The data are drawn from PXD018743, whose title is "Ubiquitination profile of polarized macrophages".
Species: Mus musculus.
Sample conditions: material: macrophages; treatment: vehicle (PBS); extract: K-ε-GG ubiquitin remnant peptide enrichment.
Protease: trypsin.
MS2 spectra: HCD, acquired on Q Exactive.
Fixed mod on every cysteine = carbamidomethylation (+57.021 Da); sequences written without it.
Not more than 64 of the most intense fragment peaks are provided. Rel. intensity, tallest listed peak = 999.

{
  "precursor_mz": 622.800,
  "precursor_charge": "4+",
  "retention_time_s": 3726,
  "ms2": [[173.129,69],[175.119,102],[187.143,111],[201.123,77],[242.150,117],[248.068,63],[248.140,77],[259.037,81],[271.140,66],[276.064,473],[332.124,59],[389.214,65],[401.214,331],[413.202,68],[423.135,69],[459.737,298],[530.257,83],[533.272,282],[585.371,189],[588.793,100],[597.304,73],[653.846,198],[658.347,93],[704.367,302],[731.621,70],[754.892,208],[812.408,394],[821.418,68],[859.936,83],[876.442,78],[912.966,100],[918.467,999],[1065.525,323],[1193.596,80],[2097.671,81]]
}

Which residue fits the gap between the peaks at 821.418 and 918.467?
Spacing 97.049 -> proline (P), residue mass 97.053.

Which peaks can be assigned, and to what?
918.467	y7
276.064	b2
812.408	y13^2
401.214	y3
704.367	y11^2
459.737	y7^2
533.272	y8^2
754.892	y12^2
653.846	y10^2
242.150	internal LQ
175.119	y1
588.793	y9-NH3^2
658.347	y5
859.936	y14-H2O^2
530.257	y4
1193.596	y9
201.123	internal SL
597.304	y9^2
173.129	internal SL-CO
423.135	b3
821.418	y6
248.068	a2

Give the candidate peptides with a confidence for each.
{"DCFK(gg)SLDTTLQFPYKEPER": "99%"}

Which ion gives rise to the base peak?
You are looking at y7 at m/z 918.467, which corresponds to the last 7 residues (PYKEPER), charge 1+.